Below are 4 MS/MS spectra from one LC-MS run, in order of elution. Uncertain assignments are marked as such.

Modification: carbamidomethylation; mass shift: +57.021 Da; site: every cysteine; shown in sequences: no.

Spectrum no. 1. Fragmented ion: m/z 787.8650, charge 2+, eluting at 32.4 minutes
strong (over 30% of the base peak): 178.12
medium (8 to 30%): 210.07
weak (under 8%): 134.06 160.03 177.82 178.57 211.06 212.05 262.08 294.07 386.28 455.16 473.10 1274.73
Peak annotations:
ion	m/z
y3	386.28
Call: SVNPGSTCIGTDPNR
ID confidence: 60%
Next best: anything else, 40%

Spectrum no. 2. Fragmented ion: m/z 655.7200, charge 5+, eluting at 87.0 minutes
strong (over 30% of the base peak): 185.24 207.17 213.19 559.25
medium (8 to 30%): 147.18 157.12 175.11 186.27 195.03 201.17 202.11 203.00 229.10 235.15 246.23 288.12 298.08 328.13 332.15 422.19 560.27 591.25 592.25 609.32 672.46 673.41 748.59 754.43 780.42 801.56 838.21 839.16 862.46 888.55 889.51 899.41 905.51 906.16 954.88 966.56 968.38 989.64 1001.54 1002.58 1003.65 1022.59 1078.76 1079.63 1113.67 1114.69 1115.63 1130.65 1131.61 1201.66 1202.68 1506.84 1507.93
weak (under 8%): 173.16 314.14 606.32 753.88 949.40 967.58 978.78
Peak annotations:
ion	m/z
y1	147.18
a2	185.24
b2	213.19
b3	328.13
y3	422.19
y4	559.25
y4 iso1	560.27
y5	672.46
y13^2+	753.88
y6	801.56
y7	888.55
y7 iso1	889.51
y17^2+	989.64
y8	1001.54
y8 iso1	1002.58
y9-NH3	1113.67
y19^2+	1114.69
y9	1130.65
y9 iso1	1131.61
y10	1201.66
y10 iso1	1202.68
y13	1506.84
Call: VLDSFSNGVQHLDDLKGTFAELSELHCDK
ID confidence: 99%
Modifications: only the fixed ones
Calculated mass: 3273.5612 Da

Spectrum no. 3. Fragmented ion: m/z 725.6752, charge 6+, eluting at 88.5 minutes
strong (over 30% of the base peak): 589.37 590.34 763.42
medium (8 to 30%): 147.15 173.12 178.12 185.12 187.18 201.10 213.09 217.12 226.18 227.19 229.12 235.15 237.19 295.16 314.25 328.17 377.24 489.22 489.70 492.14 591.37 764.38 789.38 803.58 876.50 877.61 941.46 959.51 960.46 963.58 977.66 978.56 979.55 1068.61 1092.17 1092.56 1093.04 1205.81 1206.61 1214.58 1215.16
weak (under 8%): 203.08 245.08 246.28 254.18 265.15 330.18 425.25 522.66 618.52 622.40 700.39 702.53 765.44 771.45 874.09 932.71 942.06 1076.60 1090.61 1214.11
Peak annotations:
ion	m/z
y1	147.15
a2	226.18
b2-NH3	237.19
b2	254.18
y3	377.24
b8^2+	489.22
y4	492.14
y5	589.37
y5 iso1	590.34
y12^2+	700.39
y6	702.53
b6	763.42
b6 iso1	764.38
y7	803.58
b7	876.50
b7 iso1	877.61
b8-H2O	959.51
b8-H2O iso1	960.46
y8	963.58
b8	977.66
b8 iso1	978.56
y9	1076.60
b9	1090.61
y19^2+ or b28^3+	1092.17
y21^2+	1214.11
Call: RPCFSDLTLDETYVPKPFDGESFTFHADICTLPDTEK
ID confidence: 99%
Modifications: only the fixed ones
Calculated mass: 4347.9980 Da

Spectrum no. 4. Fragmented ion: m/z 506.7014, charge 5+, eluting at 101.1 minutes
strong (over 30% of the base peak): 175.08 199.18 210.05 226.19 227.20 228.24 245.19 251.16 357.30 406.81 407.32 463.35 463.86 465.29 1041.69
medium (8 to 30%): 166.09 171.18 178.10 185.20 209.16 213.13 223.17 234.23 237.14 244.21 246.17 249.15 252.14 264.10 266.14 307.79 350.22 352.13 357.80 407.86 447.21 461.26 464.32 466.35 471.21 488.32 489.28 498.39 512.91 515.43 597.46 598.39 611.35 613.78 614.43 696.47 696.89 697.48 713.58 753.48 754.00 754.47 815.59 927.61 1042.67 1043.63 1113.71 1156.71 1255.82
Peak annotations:
ion	m/z
y2^2+	166.09
y1	175.08
a2	223.17
b2	251.16
y5^2+	307.79
b3	350.22
y6^2+	357.30
y7^2+	406.81
b4-H2O	447.21
y8^2+	463.35
b4	465.29
b4 iso1	466.35
y9^2+	512.91
y4	515.43
b10^2+	611.35
y5	614.43
b12^2+ or y6-NH3	696.47
y6	713.58
b13^2+	753.48
Call: LHVDPENFRLLGNVLVVVLARR
ID confidence: 99%
Modifications: none
Calculated mass: 2528.4703 Da

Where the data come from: Digestion was done with trypsin. For these spectra the fragmentation method was HCD. Fragment tolerance: 0.5 m/z.